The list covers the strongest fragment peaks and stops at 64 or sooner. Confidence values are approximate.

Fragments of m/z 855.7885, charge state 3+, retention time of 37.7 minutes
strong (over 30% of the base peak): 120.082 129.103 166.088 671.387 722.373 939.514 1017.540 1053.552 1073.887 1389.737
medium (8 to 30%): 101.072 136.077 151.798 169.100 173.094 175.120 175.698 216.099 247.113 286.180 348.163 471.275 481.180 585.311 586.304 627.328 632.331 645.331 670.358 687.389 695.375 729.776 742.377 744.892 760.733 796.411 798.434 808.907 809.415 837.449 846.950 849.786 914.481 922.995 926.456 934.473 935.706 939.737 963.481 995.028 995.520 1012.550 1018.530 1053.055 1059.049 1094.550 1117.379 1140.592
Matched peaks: 175.12 [y1], 471.28 [y4], 585.31 [y5], 722.37 [y6], 995.03 [y16^2], 1059.05 [y17^2], 1140.59 [y18^2], 760.73 [y18^3], 798.43 [y19^3], 173.09 [b2], 286.18 [b3], 744.89 [b12^2], 809.42 [b13^2], 849.79 [precursor-18^3], 101.07 [Imm-Q], 120.08 [Imm-F], 136.08 [Imm-Y]
Match: TAIYKDFKKTEYELLHNPQAR (very strong)
Calculated monoisotopic mass: 2564.3387 Da; Backbone bonds with an ion: 10 of 20; Protein: Control of competence regulator ComK, YlbF/YmcA (DEACI_0469, A0A8S0X373); Protein's organism: Acididesulfobacillus acetoxydans; Measured neutral mass: 2564.344 Da; Order taken from the database: T1-A2, D6-Y12, P18-A20

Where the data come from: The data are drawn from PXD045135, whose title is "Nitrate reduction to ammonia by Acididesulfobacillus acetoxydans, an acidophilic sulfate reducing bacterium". Taxon: Acididesulfobacillus acetoxydans. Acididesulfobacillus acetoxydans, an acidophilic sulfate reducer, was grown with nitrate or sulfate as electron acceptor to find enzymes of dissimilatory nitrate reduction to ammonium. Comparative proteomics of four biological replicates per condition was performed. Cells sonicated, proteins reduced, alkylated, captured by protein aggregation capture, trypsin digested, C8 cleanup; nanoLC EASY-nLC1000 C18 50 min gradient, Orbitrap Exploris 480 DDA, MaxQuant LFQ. Sample conditions: strain: DSM 29876; material: cells; medium: anoxic basal medium with glycerol and yeast extract; time: mid-exponential phase; treatment: sulfate as electron acceptor (20 mM sulfate). For digestion, trypsin was used. Spectra were recorded on Orbitrap Exploris 480 using HCD fragmentation.